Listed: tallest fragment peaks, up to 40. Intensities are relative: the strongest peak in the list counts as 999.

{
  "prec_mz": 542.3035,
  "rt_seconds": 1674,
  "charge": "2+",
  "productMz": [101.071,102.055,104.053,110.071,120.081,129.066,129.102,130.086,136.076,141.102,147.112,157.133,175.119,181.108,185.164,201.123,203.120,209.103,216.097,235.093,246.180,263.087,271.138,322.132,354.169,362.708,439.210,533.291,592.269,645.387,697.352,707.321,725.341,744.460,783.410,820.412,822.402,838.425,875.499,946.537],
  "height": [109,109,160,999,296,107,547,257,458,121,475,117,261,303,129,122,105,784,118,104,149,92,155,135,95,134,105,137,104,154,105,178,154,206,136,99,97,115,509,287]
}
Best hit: HAMVAAGSLVK
Conf.: confident, 99%
Elemental formula: C47H82N14O13S; Calculated monoisotopic mass: 1082.5906 Da; Mass error: +1.7 ppm; Source protein: Gamma carbonic anhydrase 2, mitochondrial (GAMMACA2, Q9C6B3); Protein positions: 160-170; Order not fixed by the main ion series: A5-S8
Peak assignments: imm. H = 110.071; b2 = 209.103; y1-H2O = 129.102; y9 = 875.499; y1 = 147.112; a2 = 181.108; y10 = 946.537; y1-NH3 = 130.086; y8 = 744.460; b8-H2O = 707.321; imm. M = 104.053; b8 = 725.341; y7 = 645.387; y2 = 246.180; precursor-H2O^2+ = 533.291; b3-H2O = 322.132; SL internal = 201.123; AGS internal = 216.097; b9 = 838.425; AG-CO internal = 101.071; AG internal = 129.066; b4 = 439.210; b9-H2O = 820.412; b8-H2O^2+ = 354.169

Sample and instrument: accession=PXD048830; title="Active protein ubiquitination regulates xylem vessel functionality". The sample was taken from Arabidopsis thaliana. Arabidopsis seedlings carrying inducible VND7-VP16-GR, vector control, and seiv6 or seiv9 suppressor mutants were treated with dexamethasone or DMSO for 6 h. Ubiquitinated peptides were enriched and profiled to see how VND7 induction changes ubiquitination and how seiv mutations disturb it. The proteins underwent trypsin digestion. MS/MS on Q Exactive Plus, fragmentation by HCD.